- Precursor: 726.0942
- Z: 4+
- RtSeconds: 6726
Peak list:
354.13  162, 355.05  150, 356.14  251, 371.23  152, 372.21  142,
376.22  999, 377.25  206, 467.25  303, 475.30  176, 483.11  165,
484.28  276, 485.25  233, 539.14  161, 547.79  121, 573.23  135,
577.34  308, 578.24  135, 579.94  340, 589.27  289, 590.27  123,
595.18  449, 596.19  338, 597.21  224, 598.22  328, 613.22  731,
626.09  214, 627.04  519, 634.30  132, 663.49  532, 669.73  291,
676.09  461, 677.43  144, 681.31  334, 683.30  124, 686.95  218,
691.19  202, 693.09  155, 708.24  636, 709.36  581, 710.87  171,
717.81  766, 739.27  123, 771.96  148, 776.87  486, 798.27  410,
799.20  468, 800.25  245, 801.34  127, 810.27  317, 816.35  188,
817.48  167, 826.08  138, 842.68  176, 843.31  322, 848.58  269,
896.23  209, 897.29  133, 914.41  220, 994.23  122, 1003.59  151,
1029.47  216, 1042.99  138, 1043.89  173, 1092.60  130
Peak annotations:
mz,ion
376.22,y1 +K(tmt)
475.30,y2 +V
589.27,y3 +N
710.87,y10++
776.87,y11++ +M
826.08,y12++ +V
1003.59,y15++ +PEE
848.58,b12++
1042.99,b15++ +LEM(ox)
1092.60,b16++ +V
994.23,b15-H3PO4++
573.23,a3
896.23,b5 or b13-H2O++
377.25,y1 13C
590.27,y3 13C
Proposed sequence: (tmt)-QQDS(ph)QPEEVMDVLEM(ox)VENVK(tmt), 70%; alternatively (tmt)-QQDS(ph)QPEEVM(ox)DVLEMVENVK(tmt), 15%
Organism: Homo sapiens

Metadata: Organism: Homo sapiens. Recorded for this sample: strain: HEK293T; material: cells; extract: phosphopeptide enrichment (Fe-NTA); fraction: 4. Digestion: trypsin. Mass spectrometer Orbitrap Fusion Lumos, fragmentation CID. Low-resolution MS/MS; allow 0.5 m/z on fragment masses.